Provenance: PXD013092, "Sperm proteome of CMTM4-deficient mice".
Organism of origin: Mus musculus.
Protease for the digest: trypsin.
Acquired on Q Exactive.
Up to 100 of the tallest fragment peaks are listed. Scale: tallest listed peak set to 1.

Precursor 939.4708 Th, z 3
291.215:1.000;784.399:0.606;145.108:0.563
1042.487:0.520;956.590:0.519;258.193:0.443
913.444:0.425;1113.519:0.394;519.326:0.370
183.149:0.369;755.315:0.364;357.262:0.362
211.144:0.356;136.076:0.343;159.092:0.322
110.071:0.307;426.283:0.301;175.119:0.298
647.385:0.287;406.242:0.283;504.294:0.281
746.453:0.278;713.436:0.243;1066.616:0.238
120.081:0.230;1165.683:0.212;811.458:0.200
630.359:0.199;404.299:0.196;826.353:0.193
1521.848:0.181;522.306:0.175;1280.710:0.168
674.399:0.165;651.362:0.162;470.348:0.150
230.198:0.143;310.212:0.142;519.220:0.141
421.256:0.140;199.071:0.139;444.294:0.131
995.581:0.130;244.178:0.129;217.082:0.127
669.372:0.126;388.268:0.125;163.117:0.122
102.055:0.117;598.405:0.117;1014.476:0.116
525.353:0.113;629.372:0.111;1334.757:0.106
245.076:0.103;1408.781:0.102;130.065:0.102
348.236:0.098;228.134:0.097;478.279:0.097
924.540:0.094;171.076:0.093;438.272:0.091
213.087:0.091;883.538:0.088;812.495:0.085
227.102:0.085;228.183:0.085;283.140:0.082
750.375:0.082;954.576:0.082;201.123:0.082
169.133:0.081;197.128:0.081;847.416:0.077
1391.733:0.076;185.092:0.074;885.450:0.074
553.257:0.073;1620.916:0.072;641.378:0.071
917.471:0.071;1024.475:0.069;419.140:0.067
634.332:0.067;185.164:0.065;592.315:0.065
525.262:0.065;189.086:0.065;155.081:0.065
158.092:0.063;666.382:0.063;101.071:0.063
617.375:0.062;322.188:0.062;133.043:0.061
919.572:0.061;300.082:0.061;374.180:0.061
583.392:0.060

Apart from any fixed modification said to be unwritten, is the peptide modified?
Yes, this peptide has an iTRAQ 4-plex tag on the N-terminus and an iTRAQ 4-plex tag on K22.

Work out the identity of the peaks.
imm. Q = 101.071; imm. E = 102.055; imm. F = 120.081; imm. Y = 136.076; whole tag = 145.108; ST-H2O internal = 171.076; PL-CO internal = 183.149; ST internal = 189.086; TD-H2O internal = 199.071; IS internal = 201.123; PL internal = 211.144; TD internal = 217.082; EP internal = 227.102; VQ internal = 228.134; a1 = 230.198; DE internal = 245.076; b1 = 258.193; y1 = 291.215; PLV internal = 310.212; y2 = 406.242; STDD internal = 419.140; b2 = 421.256; PLVQ internal = 438.272; b3-H2O = 504.294; y3 = 519.326; b3 = 522.306; y4-H2O = 629.372; y4-NH3 = 630.359; a4 = 641.378; y4 = 647.385; b4-H2O = 651.362; PLVQLD internal = 666.382; b4 = 669.372; y5 = 746.453; b5 = 784.399; a6 = 885.450; b6 = 913.444; y7 = 956.590; b7-H2O = 1024.475; b7 = 1042.487; b8 = 1113.519

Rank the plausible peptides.
[iTRAQ4plex]-IYTFDEEAISTDDSEPLVQLDK[iTRAQ4plex]
Confidence: 99%

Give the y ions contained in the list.
y1, y2, y3, y4, y5 and y7.

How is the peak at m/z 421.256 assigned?
m/z 421.256, ion b2, the first 2 residues (IY), charge 1+.

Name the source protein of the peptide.
Protein SPMIP7 (Spmip7, Q5NC83), residues 210 to 231.

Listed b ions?
b1, b2, b3, b4, b5, b6, b7 and b8.